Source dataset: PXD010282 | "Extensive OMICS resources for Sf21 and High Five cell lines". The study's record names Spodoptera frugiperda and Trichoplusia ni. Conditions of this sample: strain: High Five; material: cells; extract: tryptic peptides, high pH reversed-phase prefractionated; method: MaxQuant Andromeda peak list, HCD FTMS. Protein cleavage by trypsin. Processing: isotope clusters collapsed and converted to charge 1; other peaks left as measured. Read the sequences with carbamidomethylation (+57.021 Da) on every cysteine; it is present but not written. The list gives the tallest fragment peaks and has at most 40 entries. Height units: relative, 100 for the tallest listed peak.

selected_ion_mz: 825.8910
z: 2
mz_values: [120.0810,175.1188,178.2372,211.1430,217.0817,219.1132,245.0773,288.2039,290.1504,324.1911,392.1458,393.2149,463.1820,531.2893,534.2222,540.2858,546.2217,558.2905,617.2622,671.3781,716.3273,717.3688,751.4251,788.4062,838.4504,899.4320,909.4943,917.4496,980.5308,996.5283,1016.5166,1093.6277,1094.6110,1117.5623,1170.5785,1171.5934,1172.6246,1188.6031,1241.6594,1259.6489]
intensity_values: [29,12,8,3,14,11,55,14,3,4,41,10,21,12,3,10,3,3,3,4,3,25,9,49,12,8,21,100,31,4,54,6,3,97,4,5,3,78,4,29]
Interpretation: DEFAATVEAWNELR, confident, 99%
Formula: C73H107N19O25; Mass error: -0.7 ppm; Intensity explained: 82%; Cleavages seen: 11 of 13; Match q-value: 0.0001; Precursor neutral mass: 1649.767 Da; Order not shown by the fragments: D1-E2, N11-E12
What each peak is:
Imm-F: 120.0810
y1: 175.1188
a2: 217.0817
int FA: 219.1132
b2: 245.0773
y2: 288.2039
int FAA: 290.1504
b3: 392.1458
b4: 463.1820
y4: 531.2893
b5: 534.2222
b6-H2O: 617.2622
b7-H2O: 716.3273
y5: 717.3688
y6: 788.4062
y7-H2O: 899.4320
y7: 917.4496
y8: 1016.5166
y9: 1117.5623
y10: 1188.6031
y11: 1259.6489